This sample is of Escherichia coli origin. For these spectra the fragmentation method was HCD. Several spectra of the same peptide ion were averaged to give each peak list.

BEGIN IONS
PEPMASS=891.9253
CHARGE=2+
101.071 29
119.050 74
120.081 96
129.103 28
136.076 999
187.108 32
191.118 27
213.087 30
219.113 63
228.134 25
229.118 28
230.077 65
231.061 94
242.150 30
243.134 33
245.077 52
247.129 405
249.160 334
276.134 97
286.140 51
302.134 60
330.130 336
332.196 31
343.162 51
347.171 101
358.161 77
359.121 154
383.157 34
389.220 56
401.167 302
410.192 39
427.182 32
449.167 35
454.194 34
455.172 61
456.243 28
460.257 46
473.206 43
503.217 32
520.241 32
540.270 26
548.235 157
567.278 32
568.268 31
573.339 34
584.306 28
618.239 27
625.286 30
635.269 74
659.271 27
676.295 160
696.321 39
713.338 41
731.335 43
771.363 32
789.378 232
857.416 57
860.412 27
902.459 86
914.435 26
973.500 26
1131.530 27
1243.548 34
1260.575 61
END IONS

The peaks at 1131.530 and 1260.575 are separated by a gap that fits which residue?
The residue mass of glutamate (E) is 129.043, which matches the gap of 129.045.

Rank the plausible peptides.
DDVAFQIINDELYLD
Estimated confidence: 0.99
Competing matches: n/a

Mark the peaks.
  101.071 imm. Q
  120.081 imm. F
  136.076 imm. Y
  191.118 int. AF-CO
  219.113 int. AF
  228.134 int. IN
  229.118 y2-H2O
  230.077 int. ND
  231.061 b2
  242.150 int. QI
  243.134 int. EL
  245.077 int. DE
  247.129 y2
  276.134 int. FQ
  286.140 int. DVA
  302.134 a3
  330.130 b3
  343.162 int. IND
  347.171 int. AFQ
  358.161 int. DEL
  359.121 int. NDE
  383.157 b4-H2O
  389.220 int. FQI
  401.167 b4
  410.192 y3
  456.243 int. IIND
  460.257 int. AFQI
  520.241 a5
  548.235 b5
  659.271 b6-NH3
  676.295 b6
  771.363 b7-H2O
  789.378 b7
  902.459 b8
  1131.530 b10
  1243.548 b11-NH3
  1260.575 b11

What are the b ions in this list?
b2, b3, b4, b5, b6, b7, b8, b10 and b11.

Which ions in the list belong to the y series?
y2 and y3.

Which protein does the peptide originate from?
Glutamate decarboxylase alpha (gadA, P69908), residues 39 to 53 (shared; other genes: 1).

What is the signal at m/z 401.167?
mz=401.167; ion=b4; description=the first 4 residues (DDVA), charge 1+